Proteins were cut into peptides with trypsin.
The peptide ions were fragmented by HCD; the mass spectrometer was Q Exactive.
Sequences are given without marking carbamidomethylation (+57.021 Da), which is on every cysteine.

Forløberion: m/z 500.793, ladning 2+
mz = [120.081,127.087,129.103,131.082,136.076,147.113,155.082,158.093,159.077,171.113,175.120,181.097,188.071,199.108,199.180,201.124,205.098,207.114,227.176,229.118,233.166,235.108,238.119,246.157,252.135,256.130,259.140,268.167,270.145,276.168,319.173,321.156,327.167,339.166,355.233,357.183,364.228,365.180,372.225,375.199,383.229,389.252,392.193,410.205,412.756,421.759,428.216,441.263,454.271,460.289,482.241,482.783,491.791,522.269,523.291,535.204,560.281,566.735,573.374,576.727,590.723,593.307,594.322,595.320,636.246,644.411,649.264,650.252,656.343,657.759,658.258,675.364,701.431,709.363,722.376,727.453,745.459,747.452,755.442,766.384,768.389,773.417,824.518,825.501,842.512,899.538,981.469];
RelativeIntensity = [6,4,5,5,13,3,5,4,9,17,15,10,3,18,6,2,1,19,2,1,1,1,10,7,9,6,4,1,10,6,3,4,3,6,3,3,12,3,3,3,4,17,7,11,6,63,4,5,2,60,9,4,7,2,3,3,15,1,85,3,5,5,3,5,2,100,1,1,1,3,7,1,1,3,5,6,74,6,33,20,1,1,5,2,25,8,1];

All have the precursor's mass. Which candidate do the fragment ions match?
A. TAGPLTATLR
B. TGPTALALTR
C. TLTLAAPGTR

Candidate B, TGPTALALTR. Compare the matched b and y ions: 5 for A, 13 for B and 3 for C.

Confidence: almost certain, 99%
Fragment ions:
175.120 y1 +R
276.168 y2 +T
389.252 y3 +L
460.289 y4 +A
573.374 y5 +L
644.411 y6 +A
745.459 y7 +T
842.512 y8 +P
421.759 y8++
899.538 y9 +G
159.077 b2 +TG
256.130 b3 +P
428.216 b5 +TA
158.093 y1-NH3
259.140 y2-NH3
372.225 y3-NH3
727.453 y7-H2O
364.228 y7-H2O++
412.756 y8-H2O++
441.263 y9-H2O++
238.119 b3-H2O
339.166 b4-H2O
410.205 b5-H2O
523.291 b6-H2O
594.322 b7-H2O
131.082 a2
491.791 precursor-H2O++
127.087 int(GP-CO)
155.082 int(GP)
171.113 int(PT-CO)
181.097 int(PT-H2O)
199.108 int(PT)
252.135 int(PTA-H2O)
270.145 int(PTA)
327.167 int(GPTA)
383.229 int(PTAL)